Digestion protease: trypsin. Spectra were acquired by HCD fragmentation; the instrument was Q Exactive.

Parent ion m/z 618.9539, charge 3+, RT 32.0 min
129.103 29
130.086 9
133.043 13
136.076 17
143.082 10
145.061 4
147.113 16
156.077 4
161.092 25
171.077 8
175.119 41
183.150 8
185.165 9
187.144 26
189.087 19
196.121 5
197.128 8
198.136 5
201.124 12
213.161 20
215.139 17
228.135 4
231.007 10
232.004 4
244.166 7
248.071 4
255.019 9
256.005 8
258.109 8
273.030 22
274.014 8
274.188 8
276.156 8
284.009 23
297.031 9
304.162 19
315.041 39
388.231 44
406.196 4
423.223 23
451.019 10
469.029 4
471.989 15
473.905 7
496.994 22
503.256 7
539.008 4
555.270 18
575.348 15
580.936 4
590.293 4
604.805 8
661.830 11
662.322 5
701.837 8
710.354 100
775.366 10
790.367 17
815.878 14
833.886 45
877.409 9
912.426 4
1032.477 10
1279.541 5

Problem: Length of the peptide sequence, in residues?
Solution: It has 16 residues.

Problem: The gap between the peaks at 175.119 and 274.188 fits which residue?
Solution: Peak-to-peak difference 99.069; matches valine (V), residue mass 99.068.

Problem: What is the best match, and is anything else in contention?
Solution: TSSC[Carbamidomethyl]PNVSERSFDNVR (99%)

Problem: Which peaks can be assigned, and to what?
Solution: Imm-C(cam) (133.043), a2 (161.092), b2-18 (171.077), y1 (175.119), b2 (189.087), internal SC[Carbamidomethyl] (248.071), b3-18 (258.109), y2 (274.188), y3 (388.231), y4 (503.256), y9^2 (555.270), y10^2 (604.805), y11^2 (661.830), y12-17^2 (701.837), y12^2 (710.354), y13^2 (790.367), y14^2 (833.886), y15^2 (877.409)

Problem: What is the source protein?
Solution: Beta-crystallin A3 (CRYBA1, P05813), residues 49 to 64.

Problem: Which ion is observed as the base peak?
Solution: m/z 710.354 is y12^2: the last 12 residues (PNVSERSFDNVR), charge 2+.

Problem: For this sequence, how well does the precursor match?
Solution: Expected m/z 618.9515; deviation +3.9 ppm.

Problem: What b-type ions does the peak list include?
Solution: b2.